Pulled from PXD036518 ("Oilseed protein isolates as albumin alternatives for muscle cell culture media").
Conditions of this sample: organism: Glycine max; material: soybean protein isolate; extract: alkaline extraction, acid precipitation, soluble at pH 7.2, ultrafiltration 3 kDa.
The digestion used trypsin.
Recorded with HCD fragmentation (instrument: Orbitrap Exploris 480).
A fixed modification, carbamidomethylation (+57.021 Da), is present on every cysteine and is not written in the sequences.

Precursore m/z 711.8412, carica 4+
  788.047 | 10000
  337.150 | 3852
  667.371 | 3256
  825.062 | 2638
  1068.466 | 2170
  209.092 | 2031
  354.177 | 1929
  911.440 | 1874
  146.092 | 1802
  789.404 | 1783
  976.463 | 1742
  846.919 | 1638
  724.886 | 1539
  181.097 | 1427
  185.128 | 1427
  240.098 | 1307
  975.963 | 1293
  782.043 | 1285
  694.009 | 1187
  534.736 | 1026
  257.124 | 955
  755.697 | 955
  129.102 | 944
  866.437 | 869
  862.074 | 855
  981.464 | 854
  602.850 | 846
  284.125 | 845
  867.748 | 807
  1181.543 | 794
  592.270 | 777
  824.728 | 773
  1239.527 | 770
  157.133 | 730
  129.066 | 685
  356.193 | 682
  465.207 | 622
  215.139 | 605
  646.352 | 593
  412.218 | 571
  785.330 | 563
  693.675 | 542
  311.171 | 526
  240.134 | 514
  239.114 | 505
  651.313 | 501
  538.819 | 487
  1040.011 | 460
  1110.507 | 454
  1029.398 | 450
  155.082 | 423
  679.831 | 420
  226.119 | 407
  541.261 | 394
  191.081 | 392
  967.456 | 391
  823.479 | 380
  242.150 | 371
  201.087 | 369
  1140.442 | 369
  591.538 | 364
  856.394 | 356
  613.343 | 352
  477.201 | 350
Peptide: EPQQPGEKEEDEDEQPRPIPFPRP
Match confidence: 99%
Modifications: none | Molecular formula: C123H186N34O44 | Theoretical neutral mass: 2843.3362 Da | Error: -0.2 ppm | Explained intensity: 57% | Bond coverage: 13 of 23 | Neutral mass: 2843.336 Da | Cleavage: one end was not made by the enzyme | Order not fixed by the main ion series: E1-Q4, G6-E7, P16-R17, P18-I19, P20-P24
Identified fragments: 155.082: int. PG, 209.092: b2-H2O, 226.119: int. PQ, 257.124: int. QQ, 284.125: int. PGE, 337.150: b3-H2O, 354.177: int. PQQ, 412.218: int. PGEK, 465.207: b4-H2O, 538.819: y9²⁺, 541.261: int. PGEKE, 602.850: y10²⁺, 613.343: y5, 667.371: y11²⁺, 693.675: y17³⁺, 694.009: y17³⁺ iso1, 724.886: y12²⁺, 755.697: y19³⁺, 788.047: y20³⁺, 789.404: y13²⁺, 823.479: y7, 846.919: y14²⁺, 911.440: y15²⁺, 967.456: y16-NH3²⁺, 975.963: y16²⁺, 976.463: y16²⁺ iso1, 1040.011: y17²⁺